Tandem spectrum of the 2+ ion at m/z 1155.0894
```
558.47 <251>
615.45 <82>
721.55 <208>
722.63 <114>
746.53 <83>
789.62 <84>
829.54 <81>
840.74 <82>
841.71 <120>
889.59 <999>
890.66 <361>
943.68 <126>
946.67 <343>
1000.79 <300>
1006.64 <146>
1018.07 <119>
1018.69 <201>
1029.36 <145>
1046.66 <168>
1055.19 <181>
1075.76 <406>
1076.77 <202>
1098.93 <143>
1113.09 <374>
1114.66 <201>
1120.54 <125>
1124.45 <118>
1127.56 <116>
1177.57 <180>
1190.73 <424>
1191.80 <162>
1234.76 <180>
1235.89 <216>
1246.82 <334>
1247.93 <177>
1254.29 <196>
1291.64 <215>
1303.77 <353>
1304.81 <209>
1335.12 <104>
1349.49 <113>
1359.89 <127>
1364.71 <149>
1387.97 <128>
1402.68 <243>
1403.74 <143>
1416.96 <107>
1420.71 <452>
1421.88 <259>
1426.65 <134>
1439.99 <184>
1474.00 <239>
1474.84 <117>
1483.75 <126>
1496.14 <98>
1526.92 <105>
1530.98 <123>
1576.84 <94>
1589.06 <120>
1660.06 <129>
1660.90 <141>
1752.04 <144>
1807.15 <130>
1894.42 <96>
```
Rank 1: SLSQSFENLLD(+57.02)EPAYGLIQK (0.45); SLSQSFENLLDE(+57.02)PAYGLIQK (0.30)
Too few site-determining ions to place the modification firmly.
Observed mass: 2308.164 Da
Matched peaks (best match): y5 558.47 | y6 721.55 | y6 M+1 722.63 | y8 889.59 | y8 M+1 890.66 | b9 1006.64 | y9 1018.69 | y18 2+ 1055.19 | y10 1190.73 | y10 M+1 1191.80 | b11 1291.64 | y11 1303.77 | y11 M+1 1304.81 | b12-H2O 1402.68 | y12 1416.96 | b12 1420.71 | b12 M+1 1421.88 | y13 1530.98 | y14 1660.06 | y14 M+1 1660.90 | b15 1752.04 | y15 1807.15

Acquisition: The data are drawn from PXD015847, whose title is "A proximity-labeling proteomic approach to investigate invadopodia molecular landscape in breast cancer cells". Material from Homo sapiens was analysed. Proteins were subjected to digestion with trypsin. The instrument used was LTQ Orbitrap Velos. The fragment scans are low resolution (about ±0.5 m/z).